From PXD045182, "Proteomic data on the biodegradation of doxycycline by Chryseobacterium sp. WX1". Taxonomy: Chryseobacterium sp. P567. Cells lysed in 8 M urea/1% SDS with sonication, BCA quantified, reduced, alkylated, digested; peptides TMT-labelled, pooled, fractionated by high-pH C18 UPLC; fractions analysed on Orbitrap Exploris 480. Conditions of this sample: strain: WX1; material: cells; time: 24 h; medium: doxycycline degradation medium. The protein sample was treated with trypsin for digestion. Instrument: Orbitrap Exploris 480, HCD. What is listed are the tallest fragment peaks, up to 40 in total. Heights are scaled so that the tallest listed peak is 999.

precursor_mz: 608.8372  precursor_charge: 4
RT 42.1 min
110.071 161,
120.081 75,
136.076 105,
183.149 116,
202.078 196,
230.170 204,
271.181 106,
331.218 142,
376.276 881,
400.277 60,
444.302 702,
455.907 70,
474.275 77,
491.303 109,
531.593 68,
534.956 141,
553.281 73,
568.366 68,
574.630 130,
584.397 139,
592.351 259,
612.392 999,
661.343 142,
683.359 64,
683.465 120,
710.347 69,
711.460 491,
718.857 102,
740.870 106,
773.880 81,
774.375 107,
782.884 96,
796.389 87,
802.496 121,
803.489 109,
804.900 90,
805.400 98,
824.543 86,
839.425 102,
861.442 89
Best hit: no confident match